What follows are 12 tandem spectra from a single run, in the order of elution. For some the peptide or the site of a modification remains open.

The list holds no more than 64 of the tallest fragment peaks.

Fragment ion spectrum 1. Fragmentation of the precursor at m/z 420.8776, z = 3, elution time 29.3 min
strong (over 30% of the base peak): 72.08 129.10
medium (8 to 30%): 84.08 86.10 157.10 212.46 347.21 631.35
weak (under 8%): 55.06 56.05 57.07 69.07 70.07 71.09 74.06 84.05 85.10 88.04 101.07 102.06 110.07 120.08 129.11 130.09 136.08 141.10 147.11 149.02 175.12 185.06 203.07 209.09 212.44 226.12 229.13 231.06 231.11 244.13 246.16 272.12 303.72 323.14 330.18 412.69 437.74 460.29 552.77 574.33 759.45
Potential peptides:
  GVDDDKGNITAR | 99%
Precursor error: +0.3 ppm; Share of listed intensity explained: 77%; Bonds covered: 10 of 11; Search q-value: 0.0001; Measured neutral mass: 1259.611 Da
Assigned peaks: 72.08 (Imm-V); 74.06 (Imm-T); 84.08 (Imm-K-NH3); 86.10 (Imm-L/I); 88.04 (Imm-D); 129.10 (a2); 157.10 (b2); 175.12 (y1); 203.07 (DD-CO internal); 229.13 (y2-NH3); 231.06 (DD internal); 244.13 (a3); 246.16 (y2); 272.12 (b3); 330.18 (y3-NH3); 347.21 (y3); 437.74 (y8 2+); 460.29 (y4); 552.77 (y10 2+); 574.33 (y5); 631.35 (y6); 759.45 (y7)

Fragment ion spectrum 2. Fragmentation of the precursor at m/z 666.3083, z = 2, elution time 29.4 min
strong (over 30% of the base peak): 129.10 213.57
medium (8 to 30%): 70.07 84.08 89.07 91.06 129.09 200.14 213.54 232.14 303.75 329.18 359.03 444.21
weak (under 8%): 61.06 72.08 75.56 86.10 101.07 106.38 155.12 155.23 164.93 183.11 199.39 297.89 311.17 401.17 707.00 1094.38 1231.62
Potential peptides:
  AKEDPSLDDEGR | 90%
Precursor error: +1.5 ppm; Share of listed intensity explained: 26%; Bonds covered: 4 of 11; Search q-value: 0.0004; Measured neutral mass: 1330.602 Da
Assigned peaks: 70.07 (Imm-P); 84.08 (Imm-K-NH3); 86.10 (Imm-L/I); 183.11 (b2-NH3); 200.14 (b2); 232.14 (y2); 311.17 (b3-H2O); 329.18 (b3); 444.21 (b4)

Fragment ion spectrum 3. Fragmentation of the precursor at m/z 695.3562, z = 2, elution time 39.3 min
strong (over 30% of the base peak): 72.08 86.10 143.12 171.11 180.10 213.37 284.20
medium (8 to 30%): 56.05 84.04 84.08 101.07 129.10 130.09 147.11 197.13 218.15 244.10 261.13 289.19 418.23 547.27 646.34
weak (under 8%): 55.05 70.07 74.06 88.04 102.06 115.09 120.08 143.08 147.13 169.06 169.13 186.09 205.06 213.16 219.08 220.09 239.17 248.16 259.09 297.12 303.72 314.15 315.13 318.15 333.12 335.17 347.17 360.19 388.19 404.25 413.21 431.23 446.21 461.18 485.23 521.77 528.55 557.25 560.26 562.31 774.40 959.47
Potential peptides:
  AVLM[+15.9949]GQQVEEAAK | 99%
Precursor error: +0.6 ppm; Share of listed intensity explained: 74%; Bonds covered: 10 of 12; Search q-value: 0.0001; Measured neutral mass: 1388.698 Da
Assigned peaks: 72.08 (Imm-V); 84.04 (Imm-E-H2O); 84.08 (Imm-K-NH3); 86.10 (Imm-L/I); 101.07 (Imm-Q); 102.06 (Imm-E); 115.09 (AA-CO internal); 129.10 (y1-H2O); 130.09 (y1-NH3); 143.08 (AA internal); 143.12 (a2); 147.11 (y1); 171.11 (b2); 186.09 (GQ internal); 205.06 (M[+15.9949]G internal); 213.16 (VL internal); 218.15 (y2); 259.09 (EE internal); 261.13 (LM[+15.9949] internal); 284.20 (b3); 289.19 (y3); 314.15 (GQQ internal); 318.15 (LM[+15.9949]G internal); 333.12 (M[+15.9949]GQ internal); 360.19 (VLM[+15.9949] internal); 413.21 (GQQV internal); 418.23 (y4); 431.23 (b4); 446.21 (LM[+15.9949]GQ internal); 461.18 (M[+15.9949]GQQ internal); 547.27 (y5); 646.34 (y6); 774.40 (y7); 959.47 (y9)

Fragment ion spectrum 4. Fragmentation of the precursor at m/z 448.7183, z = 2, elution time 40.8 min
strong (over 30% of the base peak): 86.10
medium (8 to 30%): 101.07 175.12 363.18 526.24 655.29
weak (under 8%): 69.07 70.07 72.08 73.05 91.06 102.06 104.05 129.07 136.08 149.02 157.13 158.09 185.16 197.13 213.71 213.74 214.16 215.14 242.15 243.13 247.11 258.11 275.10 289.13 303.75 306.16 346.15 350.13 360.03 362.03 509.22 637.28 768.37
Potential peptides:
  GAIEYGMR | 99%
Precursor error: -0.2 ppm; Share of listed intensity explained: 86%; Bonds covered: 6 of 7; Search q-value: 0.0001; Measured neutral mass: 895.422 Da
Assigned peaks: 86.10 (Imm-L/I); 101.07 (a2); 102.06 (Imm-E); 104.05 (Imm-M); 129.07 (b2); 136.08 (Imm-Y); 158.09 (y1-NH3); 175.12 (y1); 214.16 (a3); 215.14 (IE-CO internal); 242.15 (b3); 243.13 (IE internal); 289.13 (y2-NH3); 306.16 (y2); 346.15 (y3-NH3); 350.13 (EYG internal); 363.18 (y3); 509.22 (y4-NH3); 526.24 (y4); 637.28 (y5-H2O); 655.29 (y5); 768.37 (y6)

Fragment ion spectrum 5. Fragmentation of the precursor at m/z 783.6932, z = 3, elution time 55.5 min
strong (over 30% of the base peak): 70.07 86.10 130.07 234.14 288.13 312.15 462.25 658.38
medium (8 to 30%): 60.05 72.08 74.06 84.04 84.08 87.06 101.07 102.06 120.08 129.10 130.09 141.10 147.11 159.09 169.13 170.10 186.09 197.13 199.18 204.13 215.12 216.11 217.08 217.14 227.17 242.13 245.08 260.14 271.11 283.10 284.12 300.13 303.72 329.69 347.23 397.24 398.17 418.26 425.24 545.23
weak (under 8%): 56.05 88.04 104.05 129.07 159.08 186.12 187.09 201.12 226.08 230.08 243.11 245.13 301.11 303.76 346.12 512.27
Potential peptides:
  WTPADNFSGATDENGQPVDLSK | 90%
Precursor error: +0.9 ppm; Share of listed intensity explained: 75%; Bonds covered: 6 of 21; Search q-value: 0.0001; Measured neutral mass: 2348.058 Da
Assigned peaks: 60.05 (Imm-S); 70.07 (Imm-P); 72.08 (Imm-V); 74.06 (y1 2+); 84.04 (Imm-E-H2O); 84.08 (Imm-K-NH3); 86.10 (Imm-L/I); 87.06 (Imm-N); 88.04 (Imm-D); 101.07 (Imm-Q); 102.06 (Imm-E); 120.08 (Imm-F); 129.07 (GA internal); 129.10 (y1-H2O); 130.09 (y1-NH3); 147.11 (y1); 159.09 (Imm-W); 169.13 (PV-CO internal); 186.09 (GQ internal); 197.13 (PV internal); 201.12 (LS internal); 217.08 (TD internal); 230.08 (DN internal); 234.14 (y2); 245.08 (DE internal); 260.14 (a2); 284.12 (PAD internal); 288.13 (b2); 300.13 (NGQ internal); 301.11 (ADN internal); 312.15 (PVD internal); 329.69 (y6 2+); 346.12 (TDE internal); 347.23 (y3); 398.17 (PADN internal); 425.24 (PVDL internal); 462.25 (y4); 512.27 (PVDLS internal); 545.23 (PADNF internal); 658.38 (y6)

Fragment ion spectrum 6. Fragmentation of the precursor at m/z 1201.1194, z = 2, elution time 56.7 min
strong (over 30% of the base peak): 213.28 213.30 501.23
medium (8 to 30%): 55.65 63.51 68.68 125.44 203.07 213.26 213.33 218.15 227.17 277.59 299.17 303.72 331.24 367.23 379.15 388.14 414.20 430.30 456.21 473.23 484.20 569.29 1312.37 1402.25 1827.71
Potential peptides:
  SDANLIVTNGADLDQTGQSAVLAK | 90%
Precursor error: +4.6 ppm; Share of listed intensity explained: 37%; Bonds covered: 6 of 23; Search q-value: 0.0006; Measured neutral mass: 2400.224 Da
Assigned peaks: 203.07 (b2); 218.15 (y2); 299.17 (ANL internal); 331.24 (y3); 388.14 (b4); 430.30 (y4); 473.23 (a5); 484.20 (b5-NH3); 501.23 (b5)

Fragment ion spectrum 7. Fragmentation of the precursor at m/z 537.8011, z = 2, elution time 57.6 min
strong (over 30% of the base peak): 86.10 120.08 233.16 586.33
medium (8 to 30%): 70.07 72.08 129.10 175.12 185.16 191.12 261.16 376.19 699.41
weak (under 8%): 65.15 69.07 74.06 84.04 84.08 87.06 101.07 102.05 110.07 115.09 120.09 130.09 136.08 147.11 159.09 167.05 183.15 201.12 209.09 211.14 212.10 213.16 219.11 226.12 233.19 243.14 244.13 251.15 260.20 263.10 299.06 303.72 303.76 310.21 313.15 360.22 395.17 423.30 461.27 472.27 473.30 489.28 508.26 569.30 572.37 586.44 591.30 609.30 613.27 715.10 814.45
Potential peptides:
  LFDIPNTVR | 95%
Precursor error: +0.7 ppm; Share of listed intensity explained: 74%; Bonds covered: 4 of 8; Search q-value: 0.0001; Measured neutral mass: 1073.588 Da
Assigned peaks: 70.07 (Imm-P); 72.08 (Imm-V); 74.06 (Imm-T); 86.10 (Imm-L/I); 87.06 (Imm-N); 120.08 (Imm-F); 175.12 (y1); 183.15 (IP-CO internal); 201.12 (TV internal); 211.14 (IP internal); 212.10 (PN internal); 233.16 (a2); 261.16 (b2); 263.10 (FD internal); 313.15 (PNT internal); 376.19 (b3); 489.28 (y4); 569.30 (y5-NH3); 586.33 (b5); 699.41 (y6); 814.45 (y7)

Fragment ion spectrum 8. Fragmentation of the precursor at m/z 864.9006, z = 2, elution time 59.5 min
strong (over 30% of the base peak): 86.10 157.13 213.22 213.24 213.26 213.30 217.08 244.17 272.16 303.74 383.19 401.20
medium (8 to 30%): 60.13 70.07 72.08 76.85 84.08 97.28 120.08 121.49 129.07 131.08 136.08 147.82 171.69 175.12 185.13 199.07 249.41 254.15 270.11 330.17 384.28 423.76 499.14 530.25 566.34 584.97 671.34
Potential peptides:
  ALSEIM[+15.9949]FGSEDNMIR | 70%
  ALSEIMFGSEDNM[+15.9949]IR | 20%
The fragments leave the site open.
Measured neutral mass: 1727.787 Da
Assigned peaks for the first candidate: 86.10 (Imm-L/I); 120.08 (Imm-F); 157.13 (a2); 175.12 (y1); 185.13 (b2); 199.07 (SE-H2O internal); 217.08 (SE internal); 244.17 (a3); 254.15 (b3-H2O); 272.16 (b3); 330.17 (LSE internal); 383.19 (b4-H2O); 401.20 (b4)

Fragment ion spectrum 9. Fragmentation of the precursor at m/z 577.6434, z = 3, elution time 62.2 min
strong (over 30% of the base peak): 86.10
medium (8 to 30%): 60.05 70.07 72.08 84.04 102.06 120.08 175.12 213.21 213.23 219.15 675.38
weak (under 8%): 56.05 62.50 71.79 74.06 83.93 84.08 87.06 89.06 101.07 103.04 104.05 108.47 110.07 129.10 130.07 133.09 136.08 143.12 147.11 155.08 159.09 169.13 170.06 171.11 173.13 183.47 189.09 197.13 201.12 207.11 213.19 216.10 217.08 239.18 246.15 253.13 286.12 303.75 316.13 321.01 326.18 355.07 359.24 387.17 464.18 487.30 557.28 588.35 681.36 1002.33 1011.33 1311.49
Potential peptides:
  LGLPGMTGLSESTQLAR | 90%
Precursor error: +2.9 ppm; Share of listed intensity explained: 48%; Bonds covered: 7 of 16; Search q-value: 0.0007; Measured neutral mass: 1729.908 Da
Assigned peaks: 60.05 (Imm-S); 70.07 (Imm-P); 74.06 (Imm-T); 84.04 (Imm-E-H2O); 86.10 (Imm-L/I); 101.07 (Imm-Q); 102.06 (Imm-E); 104.05 (Imm-M); 143.12 (a2); 171.11 (b2); 175.12 (y1); 246.15 (y2); 286.12 (PGM internal); 359.24 (y3); 387.17 (PGMT internal); 487.30 (y4); 557.28 (PGMTGL internal); 588.35 (y5); 675.38 (y6)

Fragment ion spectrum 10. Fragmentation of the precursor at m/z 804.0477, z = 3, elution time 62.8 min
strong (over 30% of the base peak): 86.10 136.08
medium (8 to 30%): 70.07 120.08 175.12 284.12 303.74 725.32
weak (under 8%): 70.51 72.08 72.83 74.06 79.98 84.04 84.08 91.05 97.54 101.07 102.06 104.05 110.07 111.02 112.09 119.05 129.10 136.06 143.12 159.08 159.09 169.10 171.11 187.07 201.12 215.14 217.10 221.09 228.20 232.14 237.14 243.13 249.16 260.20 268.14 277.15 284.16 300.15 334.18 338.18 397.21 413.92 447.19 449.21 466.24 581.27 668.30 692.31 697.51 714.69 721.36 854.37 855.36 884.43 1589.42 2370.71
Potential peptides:
  [-17.0265]-QRPQLDYPADLYLEGSDQYR | 99%
Precursor error: -1.0 ppm; Share of listed intensity explained: 77%; Bonds covered: 10 of 19; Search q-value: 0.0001; Measured neutral mass: 2409.121 Da
Assigned peaks: 70.07 (Imm-P); 84.04 (a1); 86.10 (Imm-L/I); 101.07 (Imm-Q); 102.06 (Imm-E); 112.09 (Imm-R-NH3); 136.08 (Imm-Y); 159.08 (AD-CO internal); 169.10 (PA internal); 175.12 (y1); 187.07 (AD internal); 215.14 (LE-CO internal); 243.13 (LE internal); 249.16 (LY-CO internal); 268.14 (b2); 277.15 (LY internal); 284.12 (PAD internal); 300.15 (ADL internal); 338.18 (y2); 397.21 (PADL internal); 447.19 (DYPA internal); 449.21 (y3-NH3); 466.24 (y3); 581.27 (y4); 668.30 (y5); 721.36 (b6); 725.32 (y6); 854.37 (y7); 884.43 (b7)

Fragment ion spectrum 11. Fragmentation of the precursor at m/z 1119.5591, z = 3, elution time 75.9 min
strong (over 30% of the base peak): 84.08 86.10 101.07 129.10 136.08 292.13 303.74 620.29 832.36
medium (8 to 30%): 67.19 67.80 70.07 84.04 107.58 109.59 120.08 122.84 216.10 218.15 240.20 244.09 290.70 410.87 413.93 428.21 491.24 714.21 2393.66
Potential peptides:
  KLDLFSQYAIDASYQALDQAGLLPDEGSEAK | 60%
Measured neutral mass: 3355.655 Da
Assigned peaks: 70.07 (Imm-P); 84.04 (Imm-E-H2O); 84.08 (Imm-K-NH3); 86.10 (Imm-L/I); 101.07 (Imm-Q); 120.08 (Imm-F); 129.10 (y1-H2O); 136.08 (Imm-Y); 216.10 (SQ internal); 218.15 (y2); 244.09 (DQ internal); 292.13 (QY internal); 428.21 (QALD internal); 491.24 (y5); 620.29 (y6); 832.36 (y8)

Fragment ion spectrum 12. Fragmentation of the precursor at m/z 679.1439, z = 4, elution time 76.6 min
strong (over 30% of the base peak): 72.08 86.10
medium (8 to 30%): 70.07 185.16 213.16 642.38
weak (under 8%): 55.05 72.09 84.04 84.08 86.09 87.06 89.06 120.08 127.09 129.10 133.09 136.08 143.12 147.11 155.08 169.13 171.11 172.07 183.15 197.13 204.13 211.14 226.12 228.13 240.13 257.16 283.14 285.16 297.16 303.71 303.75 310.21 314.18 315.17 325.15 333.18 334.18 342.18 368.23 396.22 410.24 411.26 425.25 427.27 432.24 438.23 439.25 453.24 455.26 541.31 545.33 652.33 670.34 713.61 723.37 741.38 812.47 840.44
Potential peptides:
  LVPVITDGSAVLGLGNIGPGAGLPIVEGK | 90%
Precursor error: +1.4 ppm; Share of listed intensity explained: 80%; Bonds covered: 8 of 28; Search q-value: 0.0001; Measured neutral mass: 2712.546 Da
Assigned peaks: 70.07 (Imm-P); 72.08 (Imm-V); 84.04 (Imm-E-H2O); 84.08 (Imm-K-NH3); 86.10 (Imm-L/I); 87.06 (Imm-N); 127.09 (GP-CO internal); 129.10 (y1-H2O); 143.12 (AV-CO internal); 147.11 (y1); 155.08 (GP internal); 169.13 (VP-CO internal); 171.11 (AV internal); 172.07 (GN internal); 183.15 (LP-CO internal); 185.16 (a2); 197.13 (VP internal); 204.13 (y2); 211.14 (LP internal); 213.16 (b2); 226.12 (PGA internal); 228.13 (NI internal); 283.14 (GPGA internal); 285.16 (LGN internal); 310.21 (b3); 315.17 (y3-H2O); 333.18 (y3); 342.18 (GLGN internal); 396.22 (PGAGL internal); 411.26 (PVIT internal); 432.24 (y4); 545.33 (y5); 642.38 (y6)

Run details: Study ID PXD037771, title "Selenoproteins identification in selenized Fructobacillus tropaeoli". In terms of species, the sample is from Fructobacillus tropaeoli. Digestion protease: trypsin. Data were collected with HCD fragmentation on Q Exactive HF.